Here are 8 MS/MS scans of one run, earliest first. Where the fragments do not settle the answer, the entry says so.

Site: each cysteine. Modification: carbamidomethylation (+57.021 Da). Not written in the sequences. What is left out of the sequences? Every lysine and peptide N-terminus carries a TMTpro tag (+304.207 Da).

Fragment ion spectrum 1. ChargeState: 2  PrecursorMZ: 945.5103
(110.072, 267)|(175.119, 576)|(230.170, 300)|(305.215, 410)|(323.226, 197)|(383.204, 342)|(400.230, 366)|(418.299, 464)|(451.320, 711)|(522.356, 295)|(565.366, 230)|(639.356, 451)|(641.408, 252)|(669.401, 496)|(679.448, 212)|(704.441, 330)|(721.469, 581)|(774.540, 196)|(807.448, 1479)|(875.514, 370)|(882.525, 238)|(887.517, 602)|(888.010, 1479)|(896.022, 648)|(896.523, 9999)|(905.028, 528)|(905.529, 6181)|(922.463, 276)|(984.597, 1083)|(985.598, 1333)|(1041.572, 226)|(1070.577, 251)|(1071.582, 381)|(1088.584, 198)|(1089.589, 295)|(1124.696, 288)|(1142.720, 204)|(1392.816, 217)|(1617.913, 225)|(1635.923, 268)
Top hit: LFRPPS[Phospho]PAPAAPGAR with an M+1 precursor
Reliability: 99%
Explained intensity: 57% | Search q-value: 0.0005 | From protein: Threonylcarbamoyl-AMP synthase (YRDC, Q86U90) | Measured neutral mass: 1889.006 Da (M+1 peak)
Fragment matches:
(110.072, 267) <unassigned>|(175.119, 576) <y(1)>|(230.170, 300) <unassigned>|(305.215, 410) <tag ion>|(323.226, 197) <unassigned>|(383.204, 342) <y(4)-NH3>|(400.230, 366) <y(4)>|(418.299, 464) <b(1)>|(451.320, 711) <unassigned>|(522.356, 295) <unassigned>|(565.366, 230) <b(2)>|(639.356, 451) <y(7)>|(641.408, 252) <unassigned>|(669.401, 496) <unassigned>|(679.448, 212) <unassigned>|(704.441, 330) <b(3)-NH3>|(721.469, 581) <b(3)>|(774.540, 196) <unassigned>|(807.448, 1479) <y(9)>|(875.514, 370) <unassigned>|(882.525, 238) <unassigned>|(887.517, 602) <unassigned>|(888.010, 1479) <unassigned>|(896.022, 648) <parent-H3PO4++>|(896.523, 9999) <parent-H3PO4++ 13C>|(905.028, 528) <unassigned>|(905.529, 6181) <unassigned>|(922.463, 276) <unassigned>|(984.597, 1083) <b(6)-H3PO4>|(985.598, 1333) <b(6)-H3PO4 13C>|(1041.572, 226) <unassigned>|(1070.577, 251) <y(12)-H3PO4>|(1071.582, 381) <y(12)-H3PO4 13C>|(1088.584, 198) <unassigned>|(1089.589, 295) <unassigned>|(1124.696, 288) <unassigned>|(1142.720, 204) <unassigned>|(1392.816, 217) <unassigned>|(1617.913, 225) <unassigned>|(1635.923, 268) <unassigned>

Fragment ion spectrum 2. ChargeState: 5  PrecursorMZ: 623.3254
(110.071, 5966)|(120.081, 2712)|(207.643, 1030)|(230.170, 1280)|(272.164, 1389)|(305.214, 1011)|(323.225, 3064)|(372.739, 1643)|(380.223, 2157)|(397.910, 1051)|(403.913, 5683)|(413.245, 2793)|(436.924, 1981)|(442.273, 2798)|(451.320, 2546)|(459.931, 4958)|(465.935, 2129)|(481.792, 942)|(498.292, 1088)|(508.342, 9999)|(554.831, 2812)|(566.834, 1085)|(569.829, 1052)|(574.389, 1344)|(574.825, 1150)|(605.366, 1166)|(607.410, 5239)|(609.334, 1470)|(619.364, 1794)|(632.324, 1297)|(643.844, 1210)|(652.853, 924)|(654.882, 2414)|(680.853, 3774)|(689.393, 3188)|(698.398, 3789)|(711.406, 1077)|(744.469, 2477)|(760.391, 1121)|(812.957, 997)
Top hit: DLRHTFSGVASVESSSGEAFHVGK
Reliability: 85%
Explained intensity: 38% | From protein: Alpha-2-HS-glycoprotein (AHSG, P12763) | Measured neutral mass: 3111.591 Da | Cleavage: one end was not made by the enzyme
Fragment matches:
(110.071, 5966) <immonium H>|(120.081, 2712) <immonium F>|(207.643, 1030) <unassigned>|(230.170, 1280) <unassigned>|(272.164, 1389) <unassigned>|(305.214, 1011) <tag ion>|(323.225, 3064) <unassigned>|(372.739, 1643) <y(4)++>|(380.223, 2157) <unassigned>|(397.910, 1051) <unassigned>|(403.913, 5683) <unassigned>|(413.245, 2793) <unassigned>|(436.924, 1981) <unassigned>|(442.273, 2798) <unassigned>|(451.320, 2546) <y(1)>|(459.931, 4958) <unassigned>|(465.935, 2129) <unassigned>|(481.792, 942) <y(6)++>|(498.292, 1088) <unassigned>|(508.342, 9999) <y(2)>|(554.831, 2812) <unassigned>|(566.834, 1085) <unassigned>|(569.829, 1052) <unassigned>|(574.389, 1344) <unassigned>|(574.825, 1150) <y(8)++>|(605.366, 1166) <unassigned>|(607.410, 5239) <y(3)>|(609.334, 1470) <y(9)-H2O++>|(619.364, 1794) <unassigned>|(632.324, 1297) <unassigned>|(643.844, 1210) <unassigned>|(652.853, 924) <y(10)-H2O++>|(654.882, 2414) <unassigned>|(680.853, 3774) <unassigned>|(689.393, 3188) <unassigned>|(698.398, 3789) <unassigned>|(711.406, 1077) <unassigned>|(744.469, 2477) <y(4)>|(760.391, 1121) <unassigned>|(812.957, 997) <unassigned>

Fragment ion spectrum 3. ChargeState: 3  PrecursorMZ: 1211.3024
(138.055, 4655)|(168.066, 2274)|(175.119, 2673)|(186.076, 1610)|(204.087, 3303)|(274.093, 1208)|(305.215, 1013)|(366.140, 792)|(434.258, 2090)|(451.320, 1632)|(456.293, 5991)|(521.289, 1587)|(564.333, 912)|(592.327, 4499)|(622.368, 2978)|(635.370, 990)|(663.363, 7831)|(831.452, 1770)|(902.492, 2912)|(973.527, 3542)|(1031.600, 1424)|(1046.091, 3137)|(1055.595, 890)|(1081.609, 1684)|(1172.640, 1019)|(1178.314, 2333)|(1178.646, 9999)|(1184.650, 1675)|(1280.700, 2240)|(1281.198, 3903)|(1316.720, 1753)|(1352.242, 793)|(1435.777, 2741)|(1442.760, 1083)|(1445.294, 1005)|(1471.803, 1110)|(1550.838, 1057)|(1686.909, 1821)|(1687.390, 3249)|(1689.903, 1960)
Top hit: ESAAPAAAPTAEAPPPSVVTRPEPQALPS[Phospho]PAIR with an M+1 precursor
Reliability: 90%
Explained intensity: 67% | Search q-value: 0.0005 | From protein: Probable ATP-dependent RNA helicase DDX17 (DDX17, Q92841) | Measured neutral mass: 3630.885 Da (M+1 peak)
Fragment matches:
(138.055, 4655) <unassigned>|(168.066, 2274) <unassigned>|(175.119, 2673) <y(1)>|(186.076, 1610) <unassigned>|(204.087, 3303) <unassigned>|(274.093, 1208) <unassigned>|(305.215, 1013) <tag ion>|(366.140, 792) <unassigned>|(434.258, 2090) <b(1)>|(451.320, 1632) <unassigned>|(456.293, 5991) <y(4)>|(521.289, 1587) <b(2)>|(564.333, 912) <a(3)>|(592.327, 4499) <b(3)>|(622.368, 2978) <y(6)-H3PO4>|(635.370, 990) <a(4)>|(663.363, 7831) <b(4)>|(831.452, 1770) <b(6)>|(902.492, 2912) <b(7)>|(973.527, 3542) <b(8)>|(1031.600, 1424) <y(10)-H3PO4>|(1046.091, 3137) <y(20)-H3PO4++>|(1055.595, 890) <unassigned>|(1081.609, 1684) <y(21)-H3PO4++>|(1172.640, 1019) <unassigned>|(1178.314, 2333) <parent-H3PO4+++>|(1178.646, 9999) <parent-H3PO4+++ 13C>|(1184.650, 1675) <unassigned>|(1280.700, 2240) <y(25)-H3PO4++>|(1281.198, 3903) <y(25)-H3PO4++ 13C>|(1316.720, 1753) <unassigned>|(1352.242, 793) <unassigned>|(1435.777, 2741) <y(29)-H3PO4++>|(1442.760, 1083) <unassigned>|(1445.294, 1005) <unassigned>|(1471.803, 1110) <unassigned>|(1550.838, 1057) <unassigned>|(1686.909, 1821) <unassigned>|(1687.390, 3249) <unassigned>|(1689.903, 1960) <unassigned>

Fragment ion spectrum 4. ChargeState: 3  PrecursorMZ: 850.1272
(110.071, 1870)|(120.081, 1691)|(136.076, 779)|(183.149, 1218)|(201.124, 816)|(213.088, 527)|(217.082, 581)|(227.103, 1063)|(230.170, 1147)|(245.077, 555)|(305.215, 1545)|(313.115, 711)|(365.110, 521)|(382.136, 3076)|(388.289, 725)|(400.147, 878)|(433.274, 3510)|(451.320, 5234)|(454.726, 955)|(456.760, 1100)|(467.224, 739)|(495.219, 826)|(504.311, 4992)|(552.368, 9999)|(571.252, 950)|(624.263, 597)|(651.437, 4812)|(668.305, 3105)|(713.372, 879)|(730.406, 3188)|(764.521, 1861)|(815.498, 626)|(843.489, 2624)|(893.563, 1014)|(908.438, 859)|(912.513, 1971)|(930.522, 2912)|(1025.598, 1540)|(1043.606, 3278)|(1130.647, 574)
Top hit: QAPELSLSS[Phospho]QDLELVTK with an M+2 precursor
Reliability: 85%
Other contenders: QAPELSLS[Phospho]SQDLELVTK with an M+2 precursor (10%)
Explained intensity: 68% | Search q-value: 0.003 | From protein: DNA fragmentation factor subunit alpha (DFFA, O00273) | Measured neutral mass: 2547.360 Da (M+2 peak)
Fragment matches, taking the likeliest candidate:
(110.071, 1870) <unassigned>|(120.081, 1691) <unassigned>|(136.076, 779) <unassigned>|(183.149, 1218) <unassigned>|(201.124, 816) <int LS>|(213.088, 527) <unassigned>|(217.082, 581) <unassigned>|(227.103, 1063) <int PE>|(230.170, 1147) <unassigned>|(245.077, 555) <unassigned>|(305.215, 1545) <tag ion>|(313.115, 711) <unassigned>|(365.110, 521) <unassigned>|(382.136, 3076) <unassigned>|(388.289, 725) <unassigned>|(400.147, 878) <unassigned>|(433.274, 3510) <b(1)>|(451.320, 5234) <y(1)>|(454.726, 955) <unassigned>|(456.760, 1100) <unassigned>|(467.224, 739) <unassigned>|(495.219, 826) <unassigned>|(504.311, 4992) <b(2)>|(552.368, 9999) <y(2)>|(571.252, 950) <unassigned>|(624.263, 597) <unassigned>|(651.437, 4812) <y(3)>|(668.305, 3105) <unassigned>|(713.372, 879) <unassigned>|(730.406, 3188) <b(4)>|(764.521, 1861) <y(4)>|(815.498, 626) <a(5)>|(843.489, 2624) <b(5)>|(893.563, 1014) <y(5)>|(908.438, 859) <unassigned>|(912.513, 1971) <b(6)-H2O>|(930.522, 2912) <b(6)>|(1025.598, 1540) <b(7)-H2O>|(1043.606, 3278) <b(7)>|(1130.647, 574) <b(8)>

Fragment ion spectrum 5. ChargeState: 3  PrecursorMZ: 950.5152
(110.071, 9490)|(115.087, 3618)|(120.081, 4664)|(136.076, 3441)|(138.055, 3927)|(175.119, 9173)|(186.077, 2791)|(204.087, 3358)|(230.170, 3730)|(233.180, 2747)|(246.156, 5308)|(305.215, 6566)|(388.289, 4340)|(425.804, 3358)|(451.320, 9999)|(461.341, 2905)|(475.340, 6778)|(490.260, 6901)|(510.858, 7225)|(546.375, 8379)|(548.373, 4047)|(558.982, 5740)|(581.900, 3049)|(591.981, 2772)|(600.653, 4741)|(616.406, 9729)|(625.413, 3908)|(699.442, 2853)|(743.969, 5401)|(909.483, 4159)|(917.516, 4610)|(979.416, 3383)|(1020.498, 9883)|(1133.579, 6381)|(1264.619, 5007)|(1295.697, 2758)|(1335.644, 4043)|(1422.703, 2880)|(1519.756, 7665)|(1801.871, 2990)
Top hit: KLVAAAS[Phospho]PSAMLSQSLDLSDR with an M+1 precursor
Reliability: 98%
Explained intensity: 54% | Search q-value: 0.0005 | From protein: Unconventional myosin-IXb (MYO9B, Q13459) | Measured neutral mass: 2848.524 Da (M+1 peak)
Fragment matches:
(110.071, 9490) <unassigned>|(115.087, 3618) <unassigned>|(120.081, 4664) <unassigned>|(136.076, 3441) <unassigned>|(138.055, 3927) <unassigned>|(175.119, 9173) <y(1)>|(186.077, 2791) <unassigned>|(204.087, 3358) <unassigned>|(230.170, 3730) <unassigned>|(233.180, 2747) <unassigned>|(246.156, 5308) <unassigned>|(305.215, 6566) <tag ion>|(388.289, 4340) <unassigned>|(425.804, 3358) <b(2)++>|(451.320, 9999) <unassigned>|(461.341, 2905) <unassigned>|(475.340, 6778) <b(3)++>|(490.260, 6901) <y(4)>|(510.858, 7225) <b(4)++>|(546.375, 8379) <b(5)++>|(548.373, 4047) <unassigned>|(558.982, 5740) <unassigned>|(581.900, 3049) <b(6)++>|(591.981, 2772) <unassigned>|(600.653, 4741) <unassigned>|(616.406, 9729) <b(7)-H3PO4++>|(625.413, 3908) <unassigned>|(699.442, 2853) <unassigned>|(743.969, 5401) <b(10)-H3PO4++>|(909.483, 4159) <unassigned>|(917.516, 4610) <parent-H3PO4+++>|(979.416, 3383) <unassigned>|(1020.498, 9883) <y(9)>|(1133.579, 6381) <y(10)>|(1264.619, 5007) <y(11)>|(1295.697, 2758) <unassigned>|(1335.644, 4043) <y(12)>|(1422.703, 2880) <y(13)>|(1519.756, 7665) <y(14)>|(1801.871, 2990) <y(18)-H3PO4>

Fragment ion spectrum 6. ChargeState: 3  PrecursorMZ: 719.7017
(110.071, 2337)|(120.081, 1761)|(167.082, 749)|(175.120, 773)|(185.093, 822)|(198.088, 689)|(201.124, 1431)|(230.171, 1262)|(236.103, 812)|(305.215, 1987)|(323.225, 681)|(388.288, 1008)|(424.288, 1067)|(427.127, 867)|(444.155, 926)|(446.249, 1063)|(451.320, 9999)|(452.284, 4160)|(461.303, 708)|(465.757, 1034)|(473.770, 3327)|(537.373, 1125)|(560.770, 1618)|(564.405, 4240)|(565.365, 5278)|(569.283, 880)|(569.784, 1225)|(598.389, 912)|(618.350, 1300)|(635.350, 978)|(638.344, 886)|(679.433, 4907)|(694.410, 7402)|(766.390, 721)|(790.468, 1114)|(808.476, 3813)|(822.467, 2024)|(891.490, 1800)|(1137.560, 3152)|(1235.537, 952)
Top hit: FLEQS[Phospho]MDIEDLK with an M+1 precursor
Reliability: 99%
Explained intensity: 67% | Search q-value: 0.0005 | Measured neutral mass: 2156.083 Da (M+1 peak)
Fragment matches:
(110.071, 2337) <unassigned>|(120.081, 1761) <immonium F>|(167.082, 749) <unassigned>|(175.120, 773) <unassigned>|(185.093, 822) <unassigned>|(198.088, 689) <unassigned>|(201.124, 1431) <unassigned>|(230.171, 1262) <unassigned>|(236.103, 812) <unassigned>|(305.215, 1987) <tag ion>|(323.225, 681) <unassigned>|(388.288, 1008) <unassigned>|(424.288, 1067) <a(1)>|(427.127, 867) <unassigned>|(444.155, 926) <unassigned>|(446.249, 1063) <unassigned>|(451.320, 9999) <y(1)>|(452.284, 4160) <b(1)>|(461.303, 708) <unassigned>|(465.757, 1034) <unassigned>|(473.770, 3327) <unassigned>|(537.373, 1125) <a(2)>|(560.770, 1618) <unassigned>|(564.405, 4240) <y(2)>|(565.365, 5278) <b(2)>|(569.283, 880) <unassigned>|(569.784, 1225) <unassigned>|(598.389, 912) <unassigned>|(618.350, 1300) <unassigned>|(635.350, 978) <unassigned>|(638.344, 886) <unassigned>|(679.433, 4907) <y(3)>|(694.410, 7402) <b(3)>|(766.390, 721) <unassigned>|(790.468, 1114) <y(4)-H2O>|(808.476, 3813) <y(4)>|(822.467, 2024) <b(4)>|(891.490, 1800) <b(5)-H3PO4>|(1137.560, 3152) <b(7)-H3PO4>|(1235.537, 952) <b(7)>

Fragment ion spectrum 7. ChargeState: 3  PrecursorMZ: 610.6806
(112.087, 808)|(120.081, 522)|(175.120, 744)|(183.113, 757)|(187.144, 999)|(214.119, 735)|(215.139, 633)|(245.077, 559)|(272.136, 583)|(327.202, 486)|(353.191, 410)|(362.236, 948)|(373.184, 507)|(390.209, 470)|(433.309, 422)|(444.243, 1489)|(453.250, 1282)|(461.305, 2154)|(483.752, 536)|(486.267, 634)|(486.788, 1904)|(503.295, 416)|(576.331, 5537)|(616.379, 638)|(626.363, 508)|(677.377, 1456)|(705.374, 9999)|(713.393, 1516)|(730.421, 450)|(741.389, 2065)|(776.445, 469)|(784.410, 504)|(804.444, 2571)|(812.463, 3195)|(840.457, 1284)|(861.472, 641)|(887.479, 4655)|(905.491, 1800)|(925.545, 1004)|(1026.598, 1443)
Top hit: GVDEVTIVN[Ammonia-loss]ILTNR
Reliability: 70%
Measured neutral mass: 1829.020 Da
Fragment matches:
(112.087, 808) <immonium R-NH3>|(120.081, 522) <unassigned>|(175.120, 744) <y(1)>|(183.113, 757) <unassigned>|(187.144, 999) <int TI-CO>|(214.119, 735) <unassigned>|(215.139, 633) <int TI>|(245.077, 559) <int DE>|(272.136, 583) <y(2)-NH3>|(327.202, 486) <unassigned>|(353.191, 410) <unassigned>|(362.236, 948) <b(1)>|(373.184, 507) <y(3)-NH3>|(390.209, 470) <y(3)>|(433.309, 422) <a(2)>|(444.243, 1489) <unassigned>|(453.250, 1282) <unassigned>|(461.305, 2154) <b(2)>|(483.752, 536) <unassigned>|(486.267, 634) <y(4)-NH3>|(486.788, 1904) <unassigned>|(503.295, 416) <y(4)>|(576.331, 5537) <b(3)>|(616.379, 638) <y(5)>|(626.363, 508) <unassigned>|(677.377, 1456) <a(4)>|(705.374, 9999) <b(4)>|(713.393, 1516) <y(6)>|(730.421, 450) <unassigned>|(741.389, 2065) <unassigned>|(776.445, 469) <a(5)>|(784.410, 504) <unassigned>|(804.444, 2571) <b(5)>|(812.463, 3195) <y(7)>|(840.457, 1284) <unassigned>|(861.472, 641) <unassigned>|(887.479, 4655) <b(6)-H2O>|(905.491, 1800) <b(6)>|(925.545, 1004) <y(8)>|(1026.598, 1443) <y(9)>

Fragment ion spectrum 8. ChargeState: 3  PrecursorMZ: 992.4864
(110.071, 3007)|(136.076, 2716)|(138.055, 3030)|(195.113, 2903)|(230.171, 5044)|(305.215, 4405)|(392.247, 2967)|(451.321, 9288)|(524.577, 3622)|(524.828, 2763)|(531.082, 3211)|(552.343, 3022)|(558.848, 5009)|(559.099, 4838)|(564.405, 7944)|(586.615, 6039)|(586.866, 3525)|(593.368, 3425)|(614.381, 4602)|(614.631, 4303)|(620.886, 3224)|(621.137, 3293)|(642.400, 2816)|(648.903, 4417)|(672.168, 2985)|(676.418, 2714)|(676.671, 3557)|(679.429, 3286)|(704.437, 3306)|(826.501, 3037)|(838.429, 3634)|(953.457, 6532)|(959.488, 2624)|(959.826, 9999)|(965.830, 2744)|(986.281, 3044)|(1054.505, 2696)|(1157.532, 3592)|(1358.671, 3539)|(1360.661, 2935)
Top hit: SMSIDDTPRGSWACS[Phospho]IFDLK with an M+1 precursor
Reliability: 75%
Other contenders: SMSIDDTPRGS[Phospho]WACSIFDLK with an M+1 precursor (10%)
From protein: Dedicator of cytokinesis protein 7 (DOCK7, Q96N67) | Measured neutral mass: 2974.437 Da (M+1 peak)
Fragment matches, taking the likeliest candidate:
(110.071, 3007) <unassigned>|(136.076, 2716) <unassigned>|(138.055, 3030) <unassigned>|(195.113, 2903) <unassigned>|(230.171, 5044) <unassigned>|(305.215, 4405) <tag ion>|(392.247, 2967) <b(1)>|(451.321, 9288) <y(1)>|(524.577, 3622) <unassigned>|(524.828, 2763) <unassigned>|(531.082, 3211) <unassigned>|(552.343, 3022) <unassigned>|(558.848, 5009) <unassigned>|(559.099, 4838) <unassigned>|(564.405, 7944) <y(2)>|(586.615, 6039) <unassigned>|(586.866, 3525) <unassigned>|(593.368, 3425) <unassigned>|(614.381, 4602) <unassigned>|(614.631, 4303) <unassigned>|(620.886, 3224) <unassigned>|(621.137, 3293) <unassigned>|(642.400, 2816) <unassigned>|(648.903, 4417) <unassigned>|(672.168, 2985) <unassigned>|(676.418, 2714) <unassigned>|(676.671, 3557) <unassigned>|(679.429, 3286) <y(3)>|(704.437, 3306) <unassigned>|(826.501, 3037) <y(4)>|(838.429, 3634) <b(5)>|(953.457, 6532) <b(6)>|(959.488, 2624) <parent-H3PO4+++>|(959.826, 9999) <parent-H3PO4+++ 13C>|(965.830, 2744) <unassigned>|(986.281, 3044) <unassigned>|(1054.505, 2696) <b(7)>|(1157.532, 3592) <unassigned>|(1358.671, 3539) <unassigned>|(1360.661, 2935) <unassigned>

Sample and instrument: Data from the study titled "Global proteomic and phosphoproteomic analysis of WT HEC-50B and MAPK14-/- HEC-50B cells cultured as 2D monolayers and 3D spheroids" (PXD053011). The sample derives from Homo sapiens. The sample: strain: HEC-50B; material: cells; time: 12 days culture; extract: phosphopeptides (Fe-NTA enrichment); mixed conditions: wild type and MAPK14 knockout, 2D monolayer and 3D spheroid; fraction: 3. Digestion enzyme: trypsin. Instrument: Orbitrap Exploris 480; fragmentation: HCD.